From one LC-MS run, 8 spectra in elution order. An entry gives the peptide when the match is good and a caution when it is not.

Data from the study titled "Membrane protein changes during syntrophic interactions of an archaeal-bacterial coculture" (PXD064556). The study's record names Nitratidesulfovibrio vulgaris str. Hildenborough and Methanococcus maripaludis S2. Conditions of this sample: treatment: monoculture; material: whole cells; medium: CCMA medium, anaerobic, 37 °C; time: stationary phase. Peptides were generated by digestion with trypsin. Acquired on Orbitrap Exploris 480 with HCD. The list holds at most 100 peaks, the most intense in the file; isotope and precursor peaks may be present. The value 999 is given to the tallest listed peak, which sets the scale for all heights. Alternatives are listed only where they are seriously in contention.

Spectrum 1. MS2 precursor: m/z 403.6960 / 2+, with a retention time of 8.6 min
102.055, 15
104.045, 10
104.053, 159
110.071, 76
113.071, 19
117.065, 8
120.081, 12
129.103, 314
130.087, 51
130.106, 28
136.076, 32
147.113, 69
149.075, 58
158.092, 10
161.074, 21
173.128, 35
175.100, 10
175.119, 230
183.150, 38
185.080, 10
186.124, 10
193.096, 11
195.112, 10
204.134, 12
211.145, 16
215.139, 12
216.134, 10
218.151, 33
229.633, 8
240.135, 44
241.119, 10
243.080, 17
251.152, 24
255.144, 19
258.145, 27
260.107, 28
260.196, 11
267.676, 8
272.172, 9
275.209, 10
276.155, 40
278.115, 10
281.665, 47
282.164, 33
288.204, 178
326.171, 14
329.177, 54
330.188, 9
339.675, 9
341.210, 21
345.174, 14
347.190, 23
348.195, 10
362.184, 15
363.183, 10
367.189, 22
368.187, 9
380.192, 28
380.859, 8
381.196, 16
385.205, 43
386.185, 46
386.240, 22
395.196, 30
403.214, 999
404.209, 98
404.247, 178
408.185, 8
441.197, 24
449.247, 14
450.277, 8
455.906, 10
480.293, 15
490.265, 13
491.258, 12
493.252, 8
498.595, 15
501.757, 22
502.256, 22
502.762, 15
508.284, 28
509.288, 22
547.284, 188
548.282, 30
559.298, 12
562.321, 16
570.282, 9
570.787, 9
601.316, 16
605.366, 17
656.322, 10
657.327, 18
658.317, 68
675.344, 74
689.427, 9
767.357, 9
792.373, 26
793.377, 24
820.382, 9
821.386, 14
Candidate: MQGSDIR (high, 85%)
Modified residues: none; Calculated mass: 805.3752 Da; Observed mass: 805.377 Da; Order taken from the database: S4-D5
Identified fragments: 175.119 y1, 547.284 y5, 288.204 y2, 104.053 M immonium, 675.344 y6, 658.317 y6-NH3, 260.107 b2, 657.327 y6-H2O, 243.080 b2-NH3, 490.265 y4, 158.092 y1-NH3

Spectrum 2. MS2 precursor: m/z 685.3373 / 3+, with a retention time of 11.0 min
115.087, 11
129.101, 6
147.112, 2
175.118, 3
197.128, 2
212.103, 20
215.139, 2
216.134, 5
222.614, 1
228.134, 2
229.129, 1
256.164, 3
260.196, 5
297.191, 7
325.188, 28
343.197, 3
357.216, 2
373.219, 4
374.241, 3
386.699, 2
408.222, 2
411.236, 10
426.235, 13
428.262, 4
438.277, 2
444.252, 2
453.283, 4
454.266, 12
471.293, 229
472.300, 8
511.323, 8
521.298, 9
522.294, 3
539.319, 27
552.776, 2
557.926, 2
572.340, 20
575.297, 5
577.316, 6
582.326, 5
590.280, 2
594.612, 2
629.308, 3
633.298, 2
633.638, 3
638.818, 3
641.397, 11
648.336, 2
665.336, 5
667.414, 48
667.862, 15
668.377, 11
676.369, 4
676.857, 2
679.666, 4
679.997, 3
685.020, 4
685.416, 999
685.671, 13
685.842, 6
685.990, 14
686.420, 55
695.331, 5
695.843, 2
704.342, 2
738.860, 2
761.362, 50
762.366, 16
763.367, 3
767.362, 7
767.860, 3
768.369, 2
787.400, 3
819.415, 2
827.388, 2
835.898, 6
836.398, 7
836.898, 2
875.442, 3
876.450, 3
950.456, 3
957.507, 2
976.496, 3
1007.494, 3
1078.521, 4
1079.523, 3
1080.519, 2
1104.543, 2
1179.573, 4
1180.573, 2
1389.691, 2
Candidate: no confident match
Observed mass: 2052.990 Da

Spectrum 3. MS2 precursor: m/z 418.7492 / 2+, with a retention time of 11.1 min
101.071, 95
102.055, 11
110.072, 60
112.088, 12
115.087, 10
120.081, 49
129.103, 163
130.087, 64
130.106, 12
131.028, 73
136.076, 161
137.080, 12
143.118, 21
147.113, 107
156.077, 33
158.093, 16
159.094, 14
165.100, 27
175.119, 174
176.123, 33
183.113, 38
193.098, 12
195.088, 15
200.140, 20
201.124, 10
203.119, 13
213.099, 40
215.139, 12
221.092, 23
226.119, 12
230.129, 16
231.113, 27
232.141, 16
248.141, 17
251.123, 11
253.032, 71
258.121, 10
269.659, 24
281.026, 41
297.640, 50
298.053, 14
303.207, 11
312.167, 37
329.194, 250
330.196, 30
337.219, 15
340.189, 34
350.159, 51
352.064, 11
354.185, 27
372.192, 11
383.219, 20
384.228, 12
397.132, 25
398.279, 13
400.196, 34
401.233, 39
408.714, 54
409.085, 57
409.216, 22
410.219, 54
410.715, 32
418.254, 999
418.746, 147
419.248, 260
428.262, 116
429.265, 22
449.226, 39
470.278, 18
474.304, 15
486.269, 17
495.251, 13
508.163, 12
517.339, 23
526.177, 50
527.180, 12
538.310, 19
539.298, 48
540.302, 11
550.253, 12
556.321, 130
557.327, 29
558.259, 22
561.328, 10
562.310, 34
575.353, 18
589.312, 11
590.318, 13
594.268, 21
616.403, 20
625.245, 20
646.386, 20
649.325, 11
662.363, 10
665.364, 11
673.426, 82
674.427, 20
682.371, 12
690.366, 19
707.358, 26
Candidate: YGVKIEK (very low, 30%)
Observed mass: 835.484 Da
Identified fragments: 129.103 y1-H2O, 136.076 Y immonium, 418.746 precursor 2+, 147.113 y1, 673.426 y6, 130.087 y1-NH3, 517.339 y4, 221.092 b2, 674.427 y6 iso1, 616.403 y5, 337.219 y6 2+, 137.080 Y immonium iso1, 130.106 y1-H2O iso1, 193.098 a2, 102.055 E immonium
Another precursor seems to contribute: KAPSPQATSIVR, 3+, precursor 418.91. Ions: 175.119 y1, 200.140 b2, 384.228 b4, 474.304 y4, 575.353 y5, 646.386 y6

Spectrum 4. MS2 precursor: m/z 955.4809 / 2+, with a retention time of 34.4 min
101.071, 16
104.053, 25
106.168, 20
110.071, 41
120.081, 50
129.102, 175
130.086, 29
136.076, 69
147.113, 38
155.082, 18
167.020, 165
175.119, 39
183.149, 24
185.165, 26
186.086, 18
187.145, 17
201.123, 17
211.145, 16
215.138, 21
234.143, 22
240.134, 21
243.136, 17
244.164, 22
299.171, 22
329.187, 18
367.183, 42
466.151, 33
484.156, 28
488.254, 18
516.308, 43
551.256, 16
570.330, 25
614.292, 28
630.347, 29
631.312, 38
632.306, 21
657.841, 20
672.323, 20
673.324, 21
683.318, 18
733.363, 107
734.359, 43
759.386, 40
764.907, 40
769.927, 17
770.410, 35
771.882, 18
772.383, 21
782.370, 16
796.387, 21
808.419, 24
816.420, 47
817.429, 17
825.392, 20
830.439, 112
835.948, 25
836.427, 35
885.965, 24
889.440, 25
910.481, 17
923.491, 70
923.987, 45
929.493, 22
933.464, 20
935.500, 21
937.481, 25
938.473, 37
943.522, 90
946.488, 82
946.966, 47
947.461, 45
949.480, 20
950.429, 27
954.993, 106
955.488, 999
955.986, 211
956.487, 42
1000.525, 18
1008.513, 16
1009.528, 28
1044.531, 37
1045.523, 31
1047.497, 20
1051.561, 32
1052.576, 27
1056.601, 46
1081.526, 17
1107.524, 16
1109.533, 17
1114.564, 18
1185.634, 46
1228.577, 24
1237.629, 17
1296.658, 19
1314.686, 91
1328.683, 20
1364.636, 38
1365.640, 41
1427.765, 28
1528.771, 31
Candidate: not identified
Observed mass: 1908.947 Da

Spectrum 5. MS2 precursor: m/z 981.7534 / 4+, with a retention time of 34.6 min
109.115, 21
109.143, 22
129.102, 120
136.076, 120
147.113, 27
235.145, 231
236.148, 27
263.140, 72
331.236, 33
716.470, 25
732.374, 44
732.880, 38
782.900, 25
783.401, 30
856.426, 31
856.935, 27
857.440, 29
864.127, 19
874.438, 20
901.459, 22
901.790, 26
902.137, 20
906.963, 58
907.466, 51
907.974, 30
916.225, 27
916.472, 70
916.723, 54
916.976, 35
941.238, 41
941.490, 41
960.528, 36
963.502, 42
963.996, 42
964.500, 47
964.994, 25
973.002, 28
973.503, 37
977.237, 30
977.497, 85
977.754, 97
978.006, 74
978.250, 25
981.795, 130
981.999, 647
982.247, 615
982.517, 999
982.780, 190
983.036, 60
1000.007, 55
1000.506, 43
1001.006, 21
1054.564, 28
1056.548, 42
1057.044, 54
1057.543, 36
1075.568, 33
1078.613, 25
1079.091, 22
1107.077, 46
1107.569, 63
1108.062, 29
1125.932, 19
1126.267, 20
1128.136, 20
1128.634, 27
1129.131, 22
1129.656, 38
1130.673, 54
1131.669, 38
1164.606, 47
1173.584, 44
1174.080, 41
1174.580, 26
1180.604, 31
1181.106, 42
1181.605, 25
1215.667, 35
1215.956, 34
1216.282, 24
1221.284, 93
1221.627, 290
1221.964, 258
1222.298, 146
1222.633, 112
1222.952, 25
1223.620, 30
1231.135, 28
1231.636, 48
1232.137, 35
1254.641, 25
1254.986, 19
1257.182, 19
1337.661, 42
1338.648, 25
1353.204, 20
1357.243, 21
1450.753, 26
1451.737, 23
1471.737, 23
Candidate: no peptide assigned
Observed mass: 3922.984 Da

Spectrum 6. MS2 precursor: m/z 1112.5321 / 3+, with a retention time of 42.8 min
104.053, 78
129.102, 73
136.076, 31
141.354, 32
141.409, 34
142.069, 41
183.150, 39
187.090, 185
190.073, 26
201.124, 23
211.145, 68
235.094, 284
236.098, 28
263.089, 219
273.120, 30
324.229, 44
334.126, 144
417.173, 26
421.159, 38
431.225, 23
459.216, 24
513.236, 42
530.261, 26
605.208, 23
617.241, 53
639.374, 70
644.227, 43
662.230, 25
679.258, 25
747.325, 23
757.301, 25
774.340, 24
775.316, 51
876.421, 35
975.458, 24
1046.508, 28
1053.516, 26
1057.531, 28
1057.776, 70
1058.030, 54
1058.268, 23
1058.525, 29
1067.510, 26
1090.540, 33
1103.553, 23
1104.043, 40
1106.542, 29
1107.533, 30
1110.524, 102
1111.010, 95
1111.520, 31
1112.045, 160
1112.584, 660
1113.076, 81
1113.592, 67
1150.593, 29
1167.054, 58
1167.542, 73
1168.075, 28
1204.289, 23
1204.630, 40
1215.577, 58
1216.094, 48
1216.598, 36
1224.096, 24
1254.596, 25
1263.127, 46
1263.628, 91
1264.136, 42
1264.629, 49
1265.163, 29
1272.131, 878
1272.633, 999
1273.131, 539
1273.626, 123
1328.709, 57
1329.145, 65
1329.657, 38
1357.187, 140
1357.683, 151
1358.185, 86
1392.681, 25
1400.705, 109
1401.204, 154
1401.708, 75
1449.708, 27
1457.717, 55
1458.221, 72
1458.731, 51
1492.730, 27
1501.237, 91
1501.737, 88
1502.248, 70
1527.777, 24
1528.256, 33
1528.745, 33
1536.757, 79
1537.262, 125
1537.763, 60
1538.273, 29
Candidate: unidentified
Observed mass: 3334.574 Da

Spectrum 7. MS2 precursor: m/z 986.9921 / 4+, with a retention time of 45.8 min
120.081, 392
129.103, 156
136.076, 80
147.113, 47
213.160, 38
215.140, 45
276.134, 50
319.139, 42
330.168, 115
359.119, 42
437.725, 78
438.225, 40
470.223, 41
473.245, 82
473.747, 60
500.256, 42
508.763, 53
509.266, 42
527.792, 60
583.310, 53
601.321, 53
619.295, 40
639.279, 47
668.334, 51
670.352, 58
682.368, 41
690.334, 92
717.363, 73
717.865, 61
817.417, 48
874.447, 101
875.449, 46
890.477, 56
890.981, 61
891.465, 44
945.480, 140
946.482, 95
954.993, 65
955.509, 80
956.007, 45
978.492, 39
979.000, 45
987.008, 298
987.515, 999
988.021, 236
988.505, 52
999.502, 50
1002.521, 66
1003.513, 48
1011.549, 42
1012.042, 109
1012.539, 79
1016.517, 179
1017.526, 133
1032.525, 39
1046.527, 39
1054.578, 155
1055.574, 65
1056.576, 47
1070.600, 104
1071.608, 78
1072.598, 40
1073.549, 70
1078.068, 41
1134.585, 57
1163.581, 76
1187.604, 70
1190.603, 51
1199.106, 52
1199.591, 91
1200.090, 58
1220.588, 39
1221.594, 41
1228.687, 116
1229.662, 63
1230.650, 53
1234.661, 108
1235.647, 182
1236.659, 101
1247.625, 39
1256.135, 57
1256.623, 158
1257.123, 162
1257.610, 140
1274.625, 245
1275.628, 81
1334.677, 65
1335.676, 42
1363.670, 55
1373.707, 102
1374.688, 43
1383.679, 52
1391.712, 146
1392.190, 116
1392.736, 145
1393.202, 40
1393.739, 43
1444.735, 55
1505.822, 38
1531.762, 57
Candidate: AGLKEGNFGAAFGNVDEAM[Oxidation]LEGFALYGTPEEVVEK[Acetyl]VK (high, 85%)
Modified residues: oxidation on M19 and acetylation on K35; Calculated mass: 3943.9190 Da; Observed mass: 3943.939 Da; Order taken from the database: A1-N7, N14-V15, A18-V36
Identified fragments: 120.081 F immonium, 1016.517 b11, 1257.123 y22 2+ iso1, 1256.623 y22 2+, 129.103 y1-H2O, 945.480 b10, 1017.526 b11 iso1, 874.447 b9, 946.482 b10 iso1, 473.245 b10 2+, 136.076 Y immonium, 437.725 b9 2+, 1163.581 b12, 717.363 b15 2+, 717.865 b15 2+ iso1, 473.747 b10 2+ iso1, 670.352 b7, 1134.585 y20 2+, 508.763 b11 2+, 1199.106 y21 2+, 1190.603 y21-NH3 2+, 276.134 internal FGA, 999.502 b11-NH3, 817.417 b8, 147.113 y1, 875.449 b9 iso1, 509.266 b11 2+ iso1, 319.139 internal GNF, 500.256 b11-NH3 2+, 1221.594 b13 iso1, 438.225 b9 2+ iso1, 1220.588 b13, 1247.625 y22-H2O 2+
Another precursor seems to contribute: TLDISAVSNAQAIADEVEK, 2+, precursor 987.50. Ions: 215.140 b2, 330.168 b3, 601.321 b6, 619.295 y5, 690.334 y6, 1073.549 y10, 1274.625 y12, 1444.735 y14, 1531.762 y15

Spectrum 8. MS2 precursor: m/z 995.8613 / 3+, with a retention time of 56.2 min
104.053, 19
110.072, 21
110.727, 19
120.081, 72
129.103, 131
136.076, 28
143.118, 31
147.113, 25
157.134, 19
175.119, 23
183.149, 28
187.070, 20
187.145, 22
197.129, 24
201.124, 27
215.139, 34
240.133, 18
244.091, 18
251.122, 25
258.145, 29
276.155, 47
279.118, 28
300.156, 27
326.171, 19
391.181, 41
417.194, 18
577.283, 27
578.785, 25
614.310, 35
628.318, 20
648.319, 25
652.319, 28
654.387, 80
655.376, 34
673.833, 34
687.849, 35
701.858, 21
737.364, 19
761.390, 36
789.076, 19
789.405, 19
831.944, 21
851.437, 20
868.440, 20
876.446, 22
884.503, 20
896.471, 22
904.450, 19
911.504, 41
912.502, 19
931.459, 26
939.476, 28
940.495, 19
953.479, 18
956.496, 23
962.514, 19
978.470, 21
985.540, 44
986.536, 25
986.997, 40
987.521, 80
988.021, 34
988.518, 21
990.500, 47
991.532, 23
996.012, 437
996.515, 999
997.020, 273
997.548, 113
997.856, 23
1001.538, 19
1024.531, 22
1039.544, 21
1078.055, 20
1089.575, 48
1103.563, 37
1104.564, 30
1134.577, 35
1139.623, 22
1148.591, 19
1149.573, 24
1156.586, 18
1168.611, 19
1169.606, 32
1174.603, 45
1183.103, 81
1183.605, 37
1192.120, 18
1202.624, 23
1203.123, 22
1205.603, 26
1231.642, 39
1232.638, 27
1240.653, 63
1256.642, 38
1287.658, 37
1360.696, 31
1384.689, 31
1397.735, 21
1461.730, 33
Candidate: no peptide assigned
Observed mass: 2984.562 Da